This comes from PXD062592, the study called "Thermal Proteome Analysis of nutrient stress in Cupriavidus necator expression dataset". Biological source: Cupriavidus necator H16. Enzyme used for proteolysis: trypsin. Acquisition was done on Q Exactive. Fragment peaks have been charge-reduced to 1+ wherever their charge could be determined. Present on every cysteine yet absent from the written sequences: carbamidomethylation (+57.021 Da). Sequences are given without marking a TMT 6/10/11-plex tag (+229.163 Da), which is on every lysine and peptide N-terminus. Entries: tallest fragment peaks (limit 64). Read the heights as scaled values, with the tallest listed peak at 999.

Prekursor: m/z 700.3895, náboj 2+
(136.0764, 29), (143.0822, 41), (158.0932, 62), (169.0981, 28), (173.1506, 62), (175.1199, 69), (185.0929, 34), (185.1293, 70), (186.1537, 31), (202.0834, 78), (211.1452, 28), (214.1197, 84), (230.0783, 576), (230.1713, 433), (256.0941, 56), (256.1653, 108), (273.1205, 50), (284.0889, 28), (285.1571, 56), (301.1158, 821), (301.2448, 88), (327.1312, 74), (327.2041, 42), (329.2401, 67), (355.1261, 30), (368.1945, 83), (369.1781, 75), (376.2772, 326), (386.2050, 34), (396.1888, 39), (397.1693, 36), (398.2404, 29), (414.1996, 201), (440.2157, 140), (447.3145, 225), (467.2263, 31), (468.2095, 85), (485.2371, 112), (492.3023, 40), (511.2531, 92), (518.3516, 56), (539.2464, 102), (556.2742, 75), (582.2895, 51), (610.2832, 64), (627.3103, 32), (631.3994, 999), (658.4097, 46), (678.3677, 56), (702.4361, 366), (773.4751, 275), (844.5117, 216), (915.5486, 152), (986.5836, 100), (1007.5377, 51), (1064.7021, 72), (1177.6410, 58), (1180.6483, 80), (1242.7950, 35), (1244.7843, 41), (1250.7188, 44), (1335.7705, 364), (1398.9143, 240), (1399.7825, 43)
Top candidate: VYADM[+15.9949]QAK
Confidence: 0.90
PTMs: oxidation on M5 | Molecular formula: C56[13C]8H104N12[15N]2O18S | Explained intensity: 17% | Observed mass: 1398.764 Da
Annotation: y1 at 376.28, y2 at 447.31, b1 at 329.24, b2 at 492.30, b4 at 678.37, y4-CH4SO at 658.41, y7-CH4SO at 1007.54, a1 at 301.24, imm Y at 136.08, intact tag at 230.17